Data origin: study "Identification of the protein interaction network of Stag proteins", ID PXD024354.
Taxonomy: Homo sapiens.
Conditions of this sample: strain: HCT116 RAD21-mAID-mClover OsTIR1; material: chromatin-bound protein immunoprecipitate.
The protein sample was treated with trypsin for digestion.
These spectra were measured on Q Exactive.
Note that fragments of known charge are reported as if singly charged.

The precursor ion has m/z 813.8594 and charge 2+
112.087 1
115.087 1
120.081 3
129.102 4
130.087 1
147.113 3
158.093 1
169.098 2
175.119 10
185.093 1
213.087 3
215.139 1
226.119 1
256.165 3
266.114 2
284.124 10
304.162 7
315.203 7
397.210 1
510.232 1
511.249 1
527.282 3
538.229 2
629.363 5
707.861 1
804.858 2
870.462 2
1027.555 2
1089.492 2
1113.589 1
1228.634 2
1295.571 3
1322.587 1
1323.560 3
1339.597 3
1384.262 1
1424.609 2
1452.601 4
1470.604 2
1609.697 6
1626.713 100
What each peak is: [(175.119, "y(1) +R"), (304.162, "y(2) +E"), (1089.492, "y(9)"), (256.165, "b(3) +AAL"), (538.229, "b(5) +ME(na)"), (1323.560, "b(12)"), (1452.601, "b(13) +E"), (158.093, "y(1)-NH3"), (115.087, "a(2)"), (510.232, "a(5)"), (1295.571, "a(12)"), (1424.609, "a(13)"), (804.858, "precursor-H2O^2"), (1626.713, "precursor"), (112.087, "imm. R-NH3")]
Top hit: AALMESQGQQQEER + a sodium ion in place of a proton (+21.982 Da) (site open)
Confidence: weak, 40%
Other contenders: none close
Precursor neutral mass: 1625.704 Da